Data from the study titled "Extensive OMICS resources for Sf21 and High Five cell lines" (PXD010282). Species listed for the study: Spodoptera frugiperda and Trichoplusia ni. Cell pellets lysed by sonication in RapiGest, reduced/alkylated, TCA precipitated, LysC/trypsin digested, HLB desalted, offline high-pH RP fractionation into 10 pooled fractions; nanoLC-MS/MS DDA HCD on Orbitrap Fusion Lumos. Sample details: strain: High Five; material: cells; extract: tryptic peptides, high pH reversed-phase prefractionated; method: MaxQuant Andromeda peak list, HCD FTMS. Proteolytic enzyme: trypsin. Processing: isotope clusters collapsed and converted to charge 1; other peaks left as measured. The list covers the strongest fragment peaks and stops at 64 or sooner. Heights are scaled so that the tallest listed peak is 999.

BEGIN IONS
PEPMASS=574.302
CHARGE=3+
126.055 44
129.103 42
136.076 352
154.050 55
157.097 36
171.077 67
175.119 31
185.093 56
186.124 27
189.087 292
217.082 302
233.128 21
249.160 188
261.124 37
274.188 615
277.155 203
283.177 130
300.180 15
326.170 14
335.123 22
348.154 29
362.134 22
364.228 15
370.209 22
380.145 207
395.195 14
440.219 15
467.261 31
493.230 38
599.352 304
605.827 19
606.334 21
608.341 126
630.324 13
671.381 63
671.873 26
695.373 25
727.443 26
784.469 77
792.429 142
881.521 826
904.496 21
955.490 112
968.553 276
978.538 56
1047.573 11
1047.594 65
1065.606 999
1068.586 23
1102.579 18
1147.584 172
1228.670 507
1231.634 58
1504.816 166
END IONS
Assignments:
175.119,y1
274.188,y2
599.352,y5
300.180,y5 2+
727.443,y6
364.228,y6 2+
784.469,y7
881.521,y8
968.553,y9
1065.606,y10
1228.670,y11
671.381,y12 2+
1504.816,y13
217.082,b2
380.145,b3
493.230,b4
1047.594,y10-H2O
605.827,y11-H2O 2+
362.134,b3-H2O
189.087,a2
157.097,internal PS-CO
185.093,internal PS
186.124,internal GK
233.128,internal YP-CO
249.160,internal YL-CO
261.124,internal YP
277.155,internal YL
283.177,internal PGK
326.170,internal PLD
348.154,internal YPS
370.209,internal SPGK
440.219,internal YLY
467.261,internal PSPGK
608.341,internal PGKPLD
136.076,imm Y
606.334,y11-H2O 2+ M+1
Putative IDs:
- SEYLYPSPGKPLDVR (0.99)
Calculated mass: 1719.8832 Da; Matched intensity: 87%; Bonds covered: 11 of 14; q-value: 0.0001; From protein: General transcription factor IIH subunit 3 (LOC113494699, A0A7E5VKS2); Residues: 66-80; Taxon: Trichoplusia ni